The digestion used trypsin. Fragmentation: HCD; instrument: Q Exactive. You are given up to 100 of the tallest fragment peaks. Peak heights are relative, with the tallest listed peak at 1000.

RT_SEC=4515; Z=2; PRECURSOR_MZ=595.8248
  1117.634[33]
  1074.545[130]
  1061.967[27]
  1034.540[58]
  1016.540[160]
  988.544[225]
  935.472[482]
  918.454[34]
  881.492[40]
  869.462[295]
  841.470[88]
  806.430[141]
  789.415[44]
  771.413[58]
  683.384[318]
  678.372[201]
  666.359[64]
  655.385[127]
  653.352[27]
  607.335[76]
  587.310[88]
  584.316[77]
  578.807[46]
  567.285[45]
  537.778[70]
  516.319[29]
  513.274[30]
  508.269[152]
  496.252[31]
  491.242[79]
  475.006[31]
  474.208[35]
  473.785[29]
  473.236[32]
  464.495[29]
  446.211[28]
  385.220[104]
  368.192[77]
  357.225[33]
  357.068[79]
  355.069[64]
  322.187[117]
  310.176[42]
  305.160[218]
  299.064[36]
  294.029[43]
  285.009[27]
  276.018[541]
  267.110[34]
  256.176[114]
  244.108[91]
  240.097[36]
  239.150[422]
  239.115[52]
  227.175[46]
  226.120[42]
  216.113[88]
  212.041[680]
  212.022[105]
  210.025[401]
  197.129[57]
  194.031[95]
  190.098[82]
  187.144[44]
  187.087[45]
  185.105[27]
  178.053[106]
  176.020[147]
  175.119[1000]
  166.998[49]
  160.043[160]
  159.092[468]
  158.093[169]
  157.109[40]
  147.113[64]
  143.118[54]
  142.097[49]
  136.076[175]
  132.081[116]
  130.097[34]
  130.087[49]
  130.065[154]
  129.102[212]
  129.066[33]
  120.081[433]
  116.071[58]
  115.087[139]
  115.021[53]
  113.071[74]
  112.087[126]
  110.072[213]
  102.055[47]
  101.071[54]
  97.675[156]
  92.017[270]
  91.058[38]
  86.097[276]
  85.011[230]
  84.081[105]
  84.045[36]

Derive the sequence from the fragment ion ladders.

Precursor at m/z 595.8248 and 2+, hence neutral mass 1189.635 Da.

y series (read from the C-terminus; start 19.018, water plus a proton):
y1 175.119: +156.101 = R
y2 322.187: +147.068 = F
y3 508.269: +186.082 = W
y4 607.335: +99.066 = V
y5 678.372: +71.037 = A
y6 806.430: +128.058 = Q
y7 935.472: +129.042 = E
Subtract the last y ion from the whole peptide (MH+): 255.17 = a gap that fits R + V (order open)

b series | from N-terminus | start H+ (1.007):
b2 256.176: +255.169 = a gap that fits R + V (order open)
b3 385.220: +129.044 = E
b4 513.274: +128.054 = Q
b5 584.316: +71.042 = A
b6 683.384: +99.068 = V
b7 869.462: +186.078 = W
b8 1016.540: +147.078 = F
The whole peptide (MH+ - H2O) lies 156.09 above the last b ion, matching R

The steps fix (255.169 Da)EQAVWFR, where a mass stands for residues that they leave open.

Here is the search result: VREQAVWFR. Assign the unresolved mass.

- VR: calculated 255.170, observed 255.169
Total: 1189.636 Da calculated, 1189.635 Da from the precursor.

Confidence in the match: high
Peaks accounted for:
y1+	175.119
y7+	935.472
imm(W)	159.092
imm(F)	120.081
b2-NH3+	239.150
b6+	683.384
b7+	869.462
y2-NH3+	305.160
y5+	678.372
y1-NH3+	158.093
b8+	1016.540
y3+	508.269
y6+	806.430
y8-NH3+	1074.545
a6+	655.385
imm(R-NH3)	112.087
y2+	322.187
b2+	256.176
b3+	385.220
parent-NH3++	587.310
a7+	841.470
y3-NH3+	491.242
b3-NH3+	368.192
b5+	584.316
y4+	607.335
y8-NH3++	537.778
b6-NH3+	666.359
imm(Q)	101.071
imm(E)	102.055
b5-NH3+	567.285
y1-H2O+	157.109
imm(E-H2O)	84.045
y7-NH3+	918.454
a3+	357.225
b4-NH3+	496.252
b4+	513.274